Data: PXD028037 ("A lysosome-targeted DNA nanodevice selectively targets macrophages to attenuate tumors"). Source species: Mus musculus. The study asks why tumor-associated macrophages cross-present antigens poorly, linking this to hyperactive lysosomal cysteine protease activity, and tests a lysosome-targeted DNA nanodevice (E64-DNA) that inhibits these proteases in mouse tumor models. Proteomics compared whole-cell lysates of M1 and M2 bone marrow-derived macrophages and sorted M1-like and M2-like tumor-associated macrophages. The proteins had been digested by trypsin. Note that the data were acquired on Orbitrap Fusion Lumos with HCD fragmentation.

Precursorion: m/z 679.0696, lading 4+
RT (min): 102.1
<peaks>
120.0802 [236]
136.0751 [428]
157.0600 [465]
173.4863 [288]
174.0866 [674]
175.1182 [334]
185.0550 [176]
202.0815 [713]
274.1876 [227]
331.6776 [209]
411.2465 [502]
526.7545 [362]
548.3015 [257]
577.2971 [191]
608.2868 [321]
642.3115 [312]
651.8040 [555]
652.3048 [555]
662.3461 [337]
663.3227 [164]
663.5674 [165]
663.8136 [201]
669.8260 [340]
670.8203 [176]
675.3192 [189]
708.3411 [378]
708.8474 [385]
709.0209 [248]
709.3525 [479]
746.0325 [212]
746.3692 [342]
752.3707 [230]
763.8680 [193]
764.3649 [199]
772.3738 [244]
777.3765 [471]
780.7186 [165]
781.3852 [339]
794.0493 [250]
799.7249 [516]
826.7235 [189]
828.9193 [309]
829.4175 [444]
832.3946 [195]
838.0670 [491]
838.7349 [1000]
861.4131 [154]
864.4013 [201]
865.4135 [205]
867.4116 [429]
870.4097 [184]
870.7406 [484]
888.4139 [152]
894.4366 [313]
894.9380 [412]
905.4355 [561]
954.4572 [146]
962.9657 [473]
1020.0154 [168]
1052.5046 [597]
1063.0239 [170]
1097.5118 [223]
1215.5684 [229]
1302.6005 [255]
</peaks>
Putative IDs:
  NSDGSQSLHMLQISYFQDNHHVR - 99%
Mods: none; Calculated mass: 2712.2463 Da; Explained intensity: 67%; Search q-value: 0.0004
Assignments:
- F immonium, 120.0802
- Y immonium, 136.0751
- a2, 174.0866
- y1, 175.1182
- b2-NH3, 185.0550
- b2, 202.0815
- y2, 274.1876
- y5^2, 331.6776
- y3, 411.2465
- y8^2, 526.7545
- y4, 548.3015
- y9^2, 608.2868
- y15^3, 642.3115
- y10^2, 651.8040
- y10^2 iso1, 652.3048
- y5, 662.3461
- y11^2, 708.3411
- y11^2 iso1, 708.8474
- y17^3, 709.0209
- y17^3 iso1, 709.3525
- y12-NH3^2, 763.8680
- y12-NH3^2 iso1, 764.3649
- y12^2, 772.3738
- y6, 777.3765
- y19^3, 780.7186
- y20^3, 799.7249
- y13^2, 828.9193
- y13^2 iso1, 829.4175
- y21^3, 838.0670
- y7-NH3, 888.4139
- y14^2, 894.4366
- y14^2 iso1, 894.9380
- y7, 905.4355
- y15-NH3^2, 954.4572
- y15^2, 962.9657
- y8, 1052.5046
- y17^2, 1063.0239
- y9, 1215.5684
- y10, 1302.6005